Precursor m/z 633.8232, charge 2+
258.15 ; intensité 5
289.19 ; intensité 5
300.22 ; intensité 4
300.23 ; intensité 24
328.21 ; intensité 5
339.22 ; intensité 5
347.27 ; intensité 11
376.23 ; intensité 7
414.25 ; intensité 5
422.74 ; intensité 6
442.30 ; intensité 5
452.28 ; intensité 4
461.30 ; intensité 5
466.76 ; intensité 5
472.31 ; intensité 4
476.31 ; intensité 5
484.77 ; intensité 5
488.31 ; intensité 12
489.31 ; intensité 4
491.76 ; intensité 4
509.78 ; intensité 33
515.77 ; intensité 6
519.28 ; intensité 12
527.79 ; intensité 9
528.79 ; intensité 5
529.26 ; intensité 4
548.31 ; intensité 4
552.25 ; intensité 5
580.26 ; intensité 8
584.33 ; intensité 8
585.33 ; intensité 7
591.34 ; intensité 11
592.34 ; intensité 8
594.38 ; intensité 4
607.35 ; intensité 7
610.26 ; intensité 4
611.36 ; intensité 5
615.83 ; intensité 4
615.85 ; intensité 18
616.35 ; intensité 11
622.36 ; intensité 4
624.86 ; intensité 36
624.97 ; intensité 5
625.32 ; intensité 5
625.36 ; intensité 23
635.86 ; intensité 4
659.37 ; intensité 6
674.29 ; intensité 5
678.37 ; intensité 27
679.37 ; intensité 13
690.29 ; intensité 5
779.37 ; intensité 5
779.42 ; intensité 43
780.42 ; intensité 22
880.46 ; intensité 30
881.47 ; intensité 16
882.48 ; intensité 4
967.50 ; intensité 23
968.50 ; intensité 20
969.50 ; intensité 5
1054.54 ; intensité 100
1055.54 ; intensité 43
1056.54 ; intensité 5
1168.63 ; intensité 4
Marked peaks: y3 +LSK at 347.27, y4 +E at 476.31, y5 +D at 591.34, y6 +S at 678.37, y7 +T at 779.42, y8 +T at 880.46, y9 +S at 967.50, y10 +S at 1054.54, y10(2+) at 527.79, y11(2+) +L at 584.33, b3 +VLS at 300.23, b5 +ST at 488.31, parent-18(2+) at 624.86, b5 M+1 at 489.31, y6 M+1 at 679.37, y7 M+1 at 780.42, y8 M+1 at 881.47, y10 M+1 at 1055.54
Proposed sequence: VLSSTTSDELSK
Estimated confidence: secure
Elemental formula: C52H91N13O23
Calculated mass: 1265.6351 Da
Precursor mass error: -2.5 ppm
Matched intensity: 58%
Bond coverage: 9 of 11
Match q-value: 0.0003
Measured neutral mass: 1265.632 Da

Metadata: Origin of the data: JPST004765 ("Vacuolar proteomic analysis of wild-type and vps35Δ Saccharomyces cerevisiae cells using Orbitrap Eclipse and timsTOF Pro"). The material is from Saccharomyces cerevisiae. Label-free proteomics of vacuoles isolated from wild-type and vps35Δ (retromer-deficient) Saccharomyces cerevisiae BY4741 cells harvested at stationary phase. The aim is to identify retromer cargoes that accumulate on vacuoles when retromer fails and that promote vacuolar membrane curvature linked to lipid droplet degradation. Recorded for this sample: strain: BY4741; material: isolated vacuoles; genotype: wild type; time: stationary phase. The enzyme used for digestion was trypsin. The fragment scans are low resolution (about ±0.5 m/z).